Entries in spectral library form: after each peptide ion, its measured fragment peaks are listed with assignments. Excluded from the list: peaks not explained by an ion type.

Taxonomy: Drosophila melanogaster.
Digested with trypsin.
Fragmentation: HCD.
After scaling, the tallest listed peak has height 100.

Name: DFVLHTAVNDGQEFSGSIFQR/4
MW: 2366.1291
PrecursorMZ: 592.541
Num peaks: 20
102.056 14 Imm-E
110.072 9 Imm-H
120.082 100 Imm-F
175.120 23 y1
186.089 7 int GQ
213.161 8 int VL
219.150 10 int FV-CO
235.109 59 a2
247.145 16 int FV
263.104 17 b2
303.179 11 y2
450.247 37 y3
563.334 12 y4
650.363 11 y5
707.389 33 y6
784.400 13 b7
794.422 42 y7
883.470 16 b8
941.487 15 y8
997.518 8 b9
How sure: 99%